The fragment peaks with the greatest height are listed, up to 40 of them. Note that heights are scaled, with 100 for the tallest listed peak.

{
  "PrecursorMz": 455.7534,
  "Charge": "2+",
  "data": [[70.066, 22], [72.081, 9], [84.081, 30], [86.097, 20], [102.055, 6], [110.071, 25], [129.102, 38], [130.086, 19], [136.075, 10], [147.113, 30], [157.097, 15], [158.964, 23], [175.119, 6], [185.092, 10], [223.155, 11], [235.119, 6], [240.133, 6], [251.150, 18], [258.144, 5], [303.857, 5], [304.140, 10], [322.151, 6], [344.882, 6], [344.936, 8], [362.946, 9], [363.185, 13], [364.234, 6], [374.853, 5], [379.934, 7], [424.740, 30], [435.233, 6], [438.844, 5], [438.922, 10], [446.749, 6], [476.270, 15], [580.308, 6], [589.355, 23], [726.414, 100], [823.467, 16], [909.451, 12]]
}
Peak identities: 70.07 immonium P, 84.08 immonium K-NH3, 86.10 immonium L/I, 102.06 immonium E, 110.07 immonium H, 129.10 y(1)-H2O, 130.09 y(1)-NH3, 147.11 y(1), 157.10 a(2), 185.09 b(2), 223.16 int(HL-CO), 235.12 int(PH), 251.15 int(HL), 258.14 y(2)-H2O, 304.14 b(3)-H2O, 322.15 b(3), 363.19 y(3), 364.23 int(HLI), 435.23 b(4), 446.75 parent-H2O²⁺, 476.27 y(4), 589.36 y(5), 726.41 y(6), 823.47 y(7)
Candidates, best first:
* SPHLISEK [99%]
Mods: none | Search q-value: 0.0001 | Neutral mass: 909.492 Da

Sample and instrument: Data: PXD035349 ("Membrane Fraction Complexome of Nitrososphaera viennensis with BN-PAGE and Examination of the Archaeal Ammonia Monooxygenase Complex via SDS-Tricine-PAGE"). The sample is from Nitrososphaera viennensis EN76. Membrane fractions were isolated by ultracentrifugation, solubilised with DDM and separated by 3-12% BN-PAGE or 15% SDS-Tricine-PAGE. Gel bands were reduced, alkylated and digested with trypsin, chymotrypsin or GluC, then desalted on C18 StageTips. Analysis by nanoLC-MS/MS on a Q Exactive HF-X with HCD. The sample: strain: EN76; material: membrane fraction; medium: freshwater medium with ammonium chloride and pyruvate; setting: continuous bioreactor culture; extract: n-dodecyl-beta-D-maltoside solubilised membrane proteins, gel bands. The peptides come from proteins digested with trypsin. Charge deconvolution was applied to those fragments whose charge was readable.